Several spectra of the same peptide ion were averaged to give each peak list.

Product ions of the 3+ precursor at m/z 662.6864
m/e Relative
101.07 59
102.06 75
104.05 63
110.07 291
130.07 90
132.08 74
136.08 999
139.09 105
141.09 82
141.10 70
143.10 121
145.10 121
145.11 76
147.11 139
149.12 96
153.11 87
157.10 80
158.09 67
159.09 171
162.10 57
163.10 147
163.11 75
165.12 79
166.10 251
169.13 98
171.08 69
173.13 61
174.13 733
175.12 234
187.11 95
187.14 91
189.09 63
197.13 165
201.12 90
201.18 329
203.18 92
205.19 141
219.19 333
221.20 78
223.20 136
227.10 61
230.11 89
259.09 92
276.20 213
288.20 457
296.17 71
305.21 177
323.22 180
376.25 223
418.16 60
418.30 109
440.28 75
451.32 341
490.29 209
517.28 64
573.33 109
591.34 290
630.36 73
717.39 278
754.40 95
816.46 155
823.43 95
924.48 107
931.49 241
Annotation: 175.12 [y1], 288.20 [y2], 517.28 [y4], 630.36 [y5], 717.39 [y6], 816.46 [y7], 931.49 [y8], 573.33 [y10^2], 376.25 [b1], 490.29 [b2], 591.34 [b3], 754.40 [b4], 158.09 [y1-NH3], 823.43 [b5-H2O], 924.48 [b6-H2O], 136.08 [immonium Y], 305.21 [tag ion]
Top hit: (+304.21)-ANTYSTLDVSLNDLR - 99%
Modified residues: an iTRAQ 8-plex tag on the N-terminus
Molecular formula: C78[13C]7H140N23[15N]O30
Calculated monoisotopic mass: 1985.0372 Da
Share of listed intensity explained: 38%
Protein match: Inducible lysine decarboxylase (cadA, P0A9H3)
Position in protein: 83-97
Protein's organism: Escherichia coli
Stretches of unproven order: T6-L7, N12-D13

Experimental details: The sample was taken from Escherichia coli. The method of fragmentation was HCD.